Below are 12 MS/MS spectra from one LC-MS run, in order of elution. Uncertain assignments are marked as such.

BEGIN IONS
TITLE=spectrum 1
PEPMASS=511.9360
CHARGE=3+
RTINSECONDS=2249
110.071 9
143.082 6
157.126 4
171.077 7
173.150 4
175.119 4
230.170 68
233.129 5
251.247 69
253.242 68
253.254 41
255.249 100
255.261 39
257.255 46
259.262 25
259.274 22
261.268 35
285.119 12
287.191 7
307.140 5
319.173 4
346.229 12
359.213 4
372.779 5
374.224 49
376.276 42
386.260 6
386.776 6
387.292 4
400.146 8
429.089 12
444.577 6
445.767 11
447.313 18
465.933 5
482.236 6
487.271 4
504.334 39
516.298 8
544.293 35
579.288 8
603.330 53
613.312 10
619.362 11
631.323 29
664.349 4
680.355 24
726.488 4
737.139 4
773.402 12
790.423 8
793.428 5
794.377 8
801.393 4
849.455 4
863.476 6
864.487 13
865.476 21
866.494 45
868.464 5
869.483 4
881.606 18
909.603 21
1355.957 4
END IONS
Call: [TMT6plex]-GSP[Oxidation]GSP[Oxidation]GNDGAK[TMT6plex] (confidence 90%)
Precursor mass error: +1.6 ppm
Residues the ladder does not order: none
Explained peaks: tag ion (230.170) | internal P[Oxidation]GN (285.119) | b1+ (287.191) | a2+ (346.229) | b2+ (374.224) | y1+ (376.276) | internal P[Oxidation]GND (400.146) | y2+ (447.313) | b3+ (487.271) | y3+ (504.334) | a4+ (516.298) | b4+ (544.293) | a5+ (603.330) | b5-H2O+ (613.312) | y4+ (619.362) | b5+ (631.323) | y6-NH3+ (773.402) | y6+ (790.423) | b7+ (801.393)

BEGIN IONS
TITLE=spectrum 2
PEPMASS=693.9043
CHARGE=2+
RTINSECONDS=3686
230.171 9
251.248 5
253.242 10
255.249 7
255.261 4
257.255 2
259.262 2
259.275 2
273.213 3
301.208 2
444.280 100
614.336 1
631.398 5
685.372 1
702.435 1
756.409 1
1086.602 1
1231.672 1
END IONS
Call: [TMT6plex]-APESAAPTGK[TMT6plex] (confidence 90%)
Precursor mass error: +1.5 ppm
Source protein: RNA helicase (DDX39A, A0A3Q2CL12)
Location: 21-30
Specificity: one end was not made by the enzyme
Residues the ladder does not order: P2-S4, P7-K10
Explained peaks: tag ion (230.171) | a1+ (273.213) | b1+ (301.208) | b4+ (614.336) | y4+ (631.398) | b5+ (685.372) | y5+ (702.435) | b6+ (756.409) | y9+ (1086.602)

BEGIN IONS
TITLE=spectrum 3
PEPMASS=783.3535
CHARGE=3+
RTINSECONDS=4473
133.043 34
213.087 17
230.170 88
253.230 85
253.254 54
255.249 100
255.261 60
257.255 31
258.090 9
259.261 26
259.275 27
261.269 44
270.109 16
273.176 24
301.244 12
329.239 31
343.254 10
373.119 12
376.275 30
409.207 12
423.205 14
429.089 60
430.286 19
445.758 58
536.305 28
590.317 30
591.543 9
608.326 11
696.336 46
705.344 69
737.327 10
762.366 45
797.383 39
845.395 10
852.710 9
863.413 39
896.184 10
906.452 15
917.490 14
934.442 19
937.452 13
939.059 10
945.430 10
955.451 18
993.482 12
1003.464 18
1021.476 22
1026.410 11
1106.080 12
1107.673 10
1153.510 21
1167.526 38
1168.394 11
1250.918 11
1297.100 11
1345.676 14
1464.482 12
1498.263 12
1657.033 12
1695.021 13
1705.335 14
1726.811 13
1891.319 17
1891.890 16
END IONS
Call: [TMT6plex]-VTC[Carbamidomethyl]DGTASC[Carbamidomethyl]PDGTTC[Carbamidomethyl]C[Carbamidomethyl]K[TMT6plex] (confidence 99%)
Precursor mass error: +2.9 ppm
Source protein: Granulins domain-containing protein (A0A3Q2D378)
Location: 4-20
Specificity: one end was not made by the enzyme
Residues the ladder does not order: P10-D11, G12-T13
Explained peaks: immonium C(cam) (133.043) | tag ion (230.170) | internal PDG (270.109) | a1+ (301.244) | b1+ (329.239) | internal C[Carbamidomethyl]PD (373.119) | y1+ (376.275) | b2+ (430.286) | y2+ (536.305) | b3+ (590.317) | y3+ (696.336) | b4+ (705.344) | b5+ (762.366) | y4+ (797.383) | b6-H2O+ (845.395) | b6+ (863.413) | a7+ (906.452) | b7+ (934.442) | y6-H2O+ (937.452) | y6+ (955.451) | a8+ (993.482) | b8-H2O+ (1003.464) | b8+ (1021.476) | y8+ (1167.526)

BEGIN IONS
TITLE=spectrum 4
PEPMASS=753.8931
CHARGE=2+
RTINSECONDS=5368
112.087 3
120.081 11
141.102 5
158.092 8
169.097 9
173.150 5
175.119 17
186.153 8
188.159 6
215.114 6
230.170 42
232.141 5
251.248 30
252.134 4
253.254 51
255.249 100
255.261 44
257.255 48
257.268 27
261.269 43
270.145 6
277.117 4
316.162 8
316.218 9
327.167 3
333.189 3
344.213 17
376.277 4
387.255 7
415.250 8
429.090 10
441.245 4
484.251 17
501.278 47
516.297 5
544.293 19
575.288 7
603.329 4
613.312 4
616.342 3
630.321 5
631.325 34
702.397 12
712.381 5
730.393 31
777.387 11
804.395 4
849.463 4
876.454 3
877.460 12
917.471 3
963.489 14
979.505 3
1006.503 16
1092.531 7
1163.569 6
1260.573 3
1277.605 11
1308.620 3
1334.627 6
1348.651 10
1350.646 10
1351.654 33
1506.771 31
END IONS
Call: [TMT6plex]-NAESVFEPATGR (confidence 75%)
Explained peaks: immonium R-NH3 (112.087) | immonium F (120.081) | y1-NH3+ (158.092) | y1+ (175.119) | y2-NH3+ (215.114) | tag ion (230.170) | y2+ (232.141) | internal PAT-H2O (252.134) | internal PAT (270.145) | y3-NH3+ (316.162) | a1+ (316.218) | internal PATG (327.167) | y3+ (333.189) | b1+ (344.213) | a2+ (387.255) | b2+ (415.250) | y5-NH3+ (484.251) | y5+ (501.278) | a3+ (516.297) | b3+ (544.293) | a4+ (603.329) | b4-H2O+ (613.312) | y6+ (630.321) | b4+ (631.325) | a5+ (702.397) | b5-H2O+ (712.381) | b5+ (730.393) | y7+ (777.387) | a6+ (849.463) | y8+ (876.454) | b6+ (877.460) | y9+ (963.489) | b7+ (1006.503) | y10+ (1092.531) | y11+ (1163.569) | precursor+ (1506.771)

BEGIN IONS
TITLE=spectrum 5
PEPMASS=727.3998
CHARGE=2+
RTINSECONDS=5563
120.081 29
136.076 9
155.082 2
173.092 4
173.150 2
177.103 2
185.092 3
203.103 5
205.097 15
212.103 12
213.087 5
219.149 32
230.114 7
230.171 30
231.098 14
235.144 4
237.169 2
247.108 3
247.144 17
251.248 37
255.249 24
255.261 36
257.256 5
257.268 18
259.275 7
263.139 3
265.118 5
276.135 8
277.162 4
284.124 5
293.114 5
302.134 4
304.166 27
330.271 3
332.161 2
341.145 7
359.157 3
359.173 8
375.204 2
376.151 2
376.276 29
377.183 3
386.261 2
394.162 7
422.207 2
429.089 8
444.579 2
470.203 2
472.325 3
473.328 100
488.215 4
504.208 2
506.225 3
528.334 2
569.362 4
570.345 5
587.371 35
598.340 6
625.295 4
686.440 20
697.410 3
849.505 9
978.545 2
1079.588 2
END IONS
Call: VFGATEYVNPK[TMT6plex] (confidence 99%)
Precursor mass error: +2.4 ppm
Residues the ladder does not order: V1-F2
Explained peaks: immonium F (120.081) | immonium Y (136.076) | internal AT-H2O (155.082) | internal AT (173.092) | internal FG-CO (177.103) | internal TE-CO (203.103) | internal FG (205.097) | internal NP (212.103) | internal TE-H2O (213.087) | a2+ (219.149) | internal GAT (230.114) | tag ion (230.171) | internal TE (231.098) | internal YV-CO (235.144) | b2+ (247.144) | internal YV (263.139) | internal EY-CO (265.118) | internal FGA (276.135) | internal ATE-H2O (284.124) | internal EY (293.114) | internal ATE (302.134) | b3+ (304.166) | internal GATE (359.157) | b4+ (375.204) | internal TEY-H2O (376.151) | y1+ (376.276) | internal YVN (377.183) | internal TEY (394.162) | y2+ (473.328) | internal EYVN (506.225) | y3-H2O+ (569.362) | y3-NH3+ (570.345) | y3+ (587.371) | y4+ (686.440) | y5+ (849.505) | y6+ (978.545) | y7+ (1079.588)

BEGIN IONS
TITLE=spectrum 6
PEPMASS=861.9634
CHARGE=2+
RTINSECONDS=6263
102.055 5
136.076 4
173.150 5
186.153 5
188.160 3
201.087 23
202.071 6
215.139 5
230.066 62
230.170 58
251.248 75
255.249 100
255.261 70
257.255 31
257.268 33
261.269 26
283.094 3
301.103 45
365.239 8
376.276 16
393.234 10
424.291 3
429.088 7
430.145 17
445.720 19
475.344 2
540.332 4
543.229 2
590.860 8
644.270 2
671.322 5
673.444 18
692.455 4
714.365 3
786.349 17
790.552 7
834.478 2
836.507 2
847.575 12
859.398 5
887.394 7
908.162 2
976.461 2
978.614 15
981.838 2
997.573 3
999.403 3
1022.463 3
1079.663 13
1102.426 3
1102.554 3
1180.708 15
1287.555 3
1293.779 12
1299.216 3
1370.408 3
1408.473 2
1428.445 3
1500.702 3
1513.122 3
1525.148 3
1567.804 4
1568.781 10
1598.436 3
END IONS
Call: [TMT6plex]-YYDDTYPTVK[TMT6plex] (confidence 70%)
Explained peaks: immonium Y (136.076) | tag ion (230.170) | a1+ (365.239) | y1+ (376.276) | b1+ (393.234) | y2+ (475.344) | b3+ (671.322) | y4+ (673.444) | b4+ (786.349) | y5+ (836.507) | a5+ (859.398) | b5+ (887.394)

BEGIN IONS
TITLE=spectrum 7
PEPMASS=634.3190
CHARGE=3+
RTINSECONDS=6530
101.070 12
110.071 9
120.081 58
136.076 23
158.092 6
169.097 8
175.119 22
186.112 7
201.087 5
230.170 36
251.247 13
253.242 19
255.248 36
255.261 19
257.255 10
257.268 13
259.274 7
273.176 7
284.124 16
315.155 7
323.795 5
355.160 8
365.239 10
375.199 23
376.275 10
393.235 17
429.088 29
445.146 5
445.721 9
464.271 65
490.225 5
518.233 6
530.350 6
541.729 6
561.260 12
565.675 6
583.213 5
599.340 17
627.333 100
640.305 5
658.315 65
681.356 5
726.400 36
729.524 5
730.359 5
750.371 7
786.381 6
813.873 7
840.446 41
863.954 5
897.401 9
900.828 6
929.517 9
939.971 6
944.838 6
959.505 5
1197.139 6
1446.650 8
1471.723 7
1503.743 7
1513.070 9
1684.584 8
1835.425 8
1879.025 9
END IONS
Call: [TMT6plex]-YAYVNFQQPADAER (confidence 99%)
Precursor mass error: +1.8 ppm
Specificity: one end was not made by the enzyme
Residues the ladder does not order: F6-Q8, A12-E13
Explained peaks: immonium Q (101.070) | immonium F (120.081) | immonium Y (136.076) | y1-NH3+ (158.092) | internal PA (169.097) | y1+ (175.119) | internal AE (201.087) | tag ion (230.170) | internal PAD (284.124) | internal PADA (355.160) | a1+ (365.239) | y3+ (375.199) | b1+ (393.235) | b2+ (464.271) | y4+ (490.225) | internal NFQQ (518.233) | y5+ (561.260) | a3+ (599.340) | b3+ (627.333) | y6-H2O+ (640.305) | y6+ (658.315) | b4+ (726.400) | b5+ (840.446) | y8-NH3+ (897.401)

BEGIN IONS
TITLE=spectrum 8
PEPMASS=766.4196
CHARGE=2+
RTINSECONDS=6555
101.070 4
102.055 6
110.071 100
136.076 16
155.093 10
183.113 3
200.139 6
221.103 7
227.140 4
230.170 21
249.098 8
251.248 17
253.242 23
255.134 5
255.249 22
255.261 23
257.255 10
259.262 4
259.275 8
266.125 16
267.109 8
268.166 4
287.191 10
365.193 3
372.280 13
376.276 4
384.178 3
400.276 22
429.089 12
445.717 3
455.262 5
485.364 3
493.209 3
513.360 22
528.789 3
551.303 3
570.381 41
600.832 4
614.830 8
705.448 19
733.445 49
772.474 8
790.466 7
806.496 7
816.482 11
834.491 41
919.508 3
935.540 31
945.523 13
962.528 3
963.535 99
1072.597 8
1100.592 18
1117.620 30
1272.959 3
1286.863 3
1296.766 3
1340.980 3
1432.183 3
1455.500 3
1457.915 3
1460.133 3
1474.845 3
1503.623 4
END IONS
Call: [TMT6plex]-GILGYTEHQVVS (confidence 99%)
Precursor mass error: +0.1 ppm
Source protein: Glyceraldehyde-3-phosphate dehydrogenase (A0A3Q2G876)
Location: 270-281
Specificity: one end was not made by the enzyme
Residues the ladder does not order: V10-S12
Explained peaks: immonium Q (101.070) | immonium E (102.055) | immonium H (110.071) | immonium Y (136.076) | tag ion (230.170) | internal EH-H2O (249.098) | internal HQ (266.125) | internal EH (267.109) | b1+ (287.191) | internal HQV (365.193) | a2+ (372.280) | b2+ (400.276) | a3+ (485.364) | b3+ (513.360) | b4+ (570.381) | b9++ (614.830) | a5+ (705.448) | b5+ (733.445) | a6+ (806.496) | b6-H2O+ (816.482) | b6+ (834.491) | a7+ (935.540) | b7-H2O+ (945.523) | b7+ (963.535) | a8+ (1072.597) | b8+ (1100.592)

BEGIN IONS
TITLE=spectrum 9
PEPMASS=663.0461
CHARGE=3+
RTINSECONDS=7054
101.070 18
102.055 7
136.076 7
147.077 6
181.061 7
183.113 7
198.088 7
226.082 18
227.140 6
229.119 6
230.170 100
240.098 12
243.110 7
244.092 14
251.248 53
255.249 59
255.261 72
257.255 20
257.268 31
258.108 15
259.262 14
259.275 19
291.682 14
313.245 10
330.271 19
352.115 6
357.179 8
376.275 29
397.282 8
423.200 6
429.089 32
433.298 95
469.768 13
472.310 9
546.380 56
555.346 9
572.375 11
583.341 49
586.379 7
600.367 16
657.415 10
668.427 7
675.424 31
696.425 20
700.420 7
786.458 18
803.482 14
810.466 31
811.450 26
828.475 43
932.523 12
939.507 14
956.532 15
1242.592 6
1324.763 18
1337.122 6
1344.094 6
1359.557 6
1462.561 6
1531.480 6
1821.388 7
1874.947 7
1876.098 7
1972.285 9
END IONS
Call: QNK[TMT6plex]LDQVEQELGK[TMT6plex] (confidence 99%)
Precursor mass error: +0.7 ppm
Source protein: ATP synthase peripheral stalk subunit OSCP, mitochondrial (A0A3Q2D994)
Location: 49-61
Residues the ladder does not order: Q1-N2, L4-D5
Explained peaks: a1+ (101.070) | immonium E (102.055) | b2-NH3+ (226.082) | internal LD (229.119) | tag ion (230.170) | internal EQ-H2O (240.098) | b2+ (243.110) | internal DQ (244.092) | internal EQ (258.108) | b3-H2O++ (291.682) | internal LDQ (357.179) | y1+ (376.275) | y2+ (433.298) | b6-H2O++ (469.768) | internal NK[TMT6plex] (472.310) | y3+ (546.380) | a3+ (572.375) | b3-NH3+ (583.341) | internal K[TMT6plex]LD (586.379) | b3+ (600.367) | y4-H2O+ (657.415) | y4+ (675.424) | b4-NH3+ (696.425) | internal NK[TMT6plex]LD (700.420) | y5-NH3+ (786.458) | y5+ (803.482) | b5-H2O+ (810.466) | b5-NH3+ (811.450) | b5+ (828.475) | y6+ (932.523) | b6-NH3+ (939.507) | b6+ (956.532)

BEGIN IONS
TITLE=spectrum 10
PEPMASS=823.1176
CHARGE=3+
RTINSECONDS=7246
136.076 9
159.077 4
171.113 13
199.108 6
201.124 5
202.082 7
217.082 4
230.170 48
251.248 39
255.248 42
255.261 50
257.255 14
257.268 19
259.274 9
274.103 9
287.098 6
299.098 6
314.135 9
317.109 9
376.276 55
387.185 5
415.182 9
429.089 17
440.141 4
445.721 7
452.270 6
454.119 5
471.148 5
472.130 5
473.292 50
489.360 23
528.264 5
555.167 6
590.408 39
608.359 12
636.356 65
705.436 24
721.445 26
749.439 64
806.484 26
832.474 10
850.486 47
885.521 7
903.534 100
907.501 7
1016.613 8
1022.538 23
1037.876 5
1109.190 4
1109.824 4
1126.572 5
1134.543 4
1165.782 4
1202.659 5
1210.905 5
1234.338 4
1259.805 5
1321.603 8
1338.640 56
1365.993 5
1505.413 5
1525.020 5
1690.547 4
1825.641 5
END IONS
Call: K[TMT6plex]DYLTGDNSDIIPTDTIK[TMT6plex] (confidence 99%)
Precursor mass error: +2.0 ppm
Residues the ladder does not order: K1-D2, N8-D10
Explained peaks: immonium Y (136.076) | internal TG (159.077) | internal PT-CO (171.113) | internal PT (199.108) | internal NS (202.082) | internal TD (217.082) | tag ion (230.170) | internal TGD (274.103) | internal GDN (287.098) | internal DNS-H2O (299.098) | internal PTD (314.135) | internal DNS (317.109) | y1+ (376.276) | internal LTGD (387.185) | internal PTDT (415.182) | y6++ (452.270) | b2+ (473.292) | y2+ (489.360) | internal PTDTI (528.264) | y3+ (590.408) | a3+ (608.359) | b3+ (636.356) | y4+ (705.436) | a4+ (721.445) | b4+ (749.439) | y5+ (806.484) | b5-H2O+ (832.474) | b5+ (850.486) | y6-H2O+ (885.521) | y6+ (903.534) | b6+ (907.501) | y7+ (1016.613) | b7+ (1022.538) | b10-NH3+ (1321.603) | b10+ (1338.640)

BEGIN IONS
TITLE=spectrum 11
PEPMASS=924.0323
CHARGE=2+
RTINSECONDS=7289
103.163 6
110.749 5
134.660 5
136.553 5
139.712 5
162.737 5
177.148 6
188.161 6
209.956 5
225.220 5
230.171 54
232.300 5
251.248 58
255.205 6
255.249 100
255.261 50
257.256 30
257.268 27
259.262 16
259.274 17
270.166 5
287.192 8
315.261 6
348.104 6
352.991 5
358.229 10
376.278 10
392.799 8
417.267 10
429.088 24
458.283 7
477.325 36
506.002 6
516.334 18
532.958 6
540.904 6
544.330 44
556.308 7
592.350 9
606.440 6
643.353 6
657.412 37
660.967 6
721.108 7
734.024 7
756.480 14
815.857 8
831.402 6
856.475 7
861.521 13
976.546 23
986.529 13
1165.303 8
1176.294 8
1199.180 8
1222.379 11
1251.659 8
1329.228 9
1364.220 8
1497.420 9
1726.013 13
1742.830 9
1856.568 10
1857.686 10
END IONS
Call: [TMT6plex]-GASVIVN[Deamidated]DLGVDTK[TMT6plex] (confidence 90%)
Precursor mass error: +2.5 ppm
Source protein: Peroxisomal multifunctional enzyme type 2 (A0A3Q2GPE7)
Location: 31-44
Residues the ladder does not order: S3-V4, L9-V11
Explained peaks: tag ion (230.171) | b1+ (287.192) | b2+ (358.229) | y1+ (376.278) | a3+ (417.267) | y2+ (477.325) | a4+ (516.334) | b4+ (544.330) | y3+ (592.350) | b5+ (657.412) | b6+ (756.480) | y6+ (861.521) | y7+ (976.546) | b8+ (986.529)

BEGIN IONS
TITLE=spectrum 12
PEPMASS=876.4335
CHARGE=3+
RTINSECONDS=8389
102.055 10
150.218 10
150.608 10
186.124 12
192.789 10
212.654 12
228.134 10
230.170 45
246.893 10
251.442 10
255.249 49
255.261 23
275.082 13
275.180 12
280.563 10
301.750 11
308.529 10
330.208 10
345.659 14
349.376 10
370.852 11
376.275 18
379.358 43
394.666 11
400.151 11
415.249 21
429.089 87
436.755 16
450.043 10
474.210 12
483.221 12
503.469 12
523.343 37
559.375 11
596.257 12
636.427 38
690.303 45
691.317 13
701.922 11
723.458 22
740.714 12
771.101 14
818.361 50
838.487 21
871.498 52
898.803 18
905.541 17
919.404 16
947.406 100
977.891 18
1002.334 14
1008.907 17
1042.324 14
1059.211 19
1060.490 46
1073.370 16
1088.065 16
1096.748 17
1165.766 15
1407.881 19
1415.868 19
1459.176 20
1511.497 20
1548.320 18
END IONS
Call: [TMT6plex]-GQC[Carbamidomethyl]DQELINVC[Carbamidomethyl]NEN[Deamidated]SLFK[TMT6plex] (confidence 85%)
Precursor mass error: +0.5 ppm
Residues the ladder does not order: G1-Q2, C3-D4, I8-E13
Explained peaks: immonium E (102.055) | tag ion (230.170) | y1+ (376.275) | b2+ (415.249) | y2+ (523.343) | y3+ (636.427) | b4+ (690.303) | y4+ (723.458) | b5+ (818.361) | y5+ (838.487) | b6+ (947.406) | b7+ (1060.490)

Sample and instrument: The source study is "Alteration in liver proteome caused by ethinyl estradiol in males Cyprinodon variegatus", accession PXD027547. The sample derives from Cyprinodon variegatus. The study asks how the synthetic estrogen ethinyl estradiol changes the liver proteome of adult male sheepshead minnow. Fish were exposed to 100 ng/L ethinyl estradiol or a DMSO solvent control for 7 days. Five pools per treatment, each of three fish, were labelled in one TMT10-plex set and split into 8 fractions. The proteins underwent trypsin digestion. What were the spectra measured on? LTQ Orbitrap Elite.